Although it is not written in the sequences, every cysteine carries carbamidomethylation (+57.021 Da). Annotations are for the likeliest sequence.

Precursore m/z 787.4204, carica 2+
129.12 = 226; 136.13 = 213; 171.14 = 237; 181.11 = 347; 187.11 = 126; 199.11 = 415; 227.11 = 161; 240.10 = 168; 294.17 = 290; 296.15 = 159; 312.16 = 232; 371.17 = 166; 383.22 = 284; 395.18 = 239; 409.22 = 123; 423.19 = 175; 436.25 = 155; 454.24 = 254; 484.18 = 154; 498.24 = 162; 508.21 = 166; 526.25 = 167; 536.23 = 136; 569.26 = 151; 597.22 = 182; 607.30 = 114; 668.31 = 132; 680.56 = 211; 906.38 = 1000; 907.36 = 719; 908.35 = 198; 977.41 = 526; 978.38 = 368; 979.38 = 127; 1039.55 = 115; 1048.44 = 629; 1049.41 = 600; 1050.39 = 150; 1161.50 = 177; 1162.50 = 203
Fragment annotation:
| m/z | ion |
|---|---|
| 423.19 | y3 |
| 536.23 | y4 |
| 607.30 | y5 |
| 906.38 | y8 |
| 977.41 | y9 |
| 1048.44 | y10 |
| 1161.50 | y11 |
| 680.56 | y13^2 |
| 312.16 | b3 |
| 526.25 | b5 |
| 597.22 | b6 |
| 668.31 | b7 |
| 294.17 | b3-H2O |
| 395.18 | b4-H2O |
| 508.21 | b5-H2O |
| 187.11 | a2 |
| 498.24 | a5 |
| 569.26 | a6 |
| 907.36 | y8 isotope |
| 978.38 | y9 isotope |
Putative IDs: {"VDPTLAAPAMALFEK": 0.99}
Molecular formula: C72H116N16O21S | Calculated monoisotopic mass: 1572.8222 Da | Share of listed intensity explained: 57% | Backbone bonds with an ion: 9 of 14 | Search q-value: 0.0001 | Protein match: Exosome complex component 10 homolog (Rrp6, Q9VFF3) | Position in protein: 629-643 | Taxon: Drosophila melanogaster | Observed mass: 1572.826 Da | Stretches of unproven order: V1-D2, P8-M10, F13-K15

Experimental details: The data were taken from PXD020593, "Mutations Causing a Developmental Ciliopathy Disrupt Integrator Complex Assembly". Species in the dataset: Drosophila melanogaster and Homo sapiens. Recorded for this sample: strain: S2. Digested with trypsin. Source instrument: Orbitrap Fusion. Fragments were measured at unit resolution, so match them within 0.5 m/z.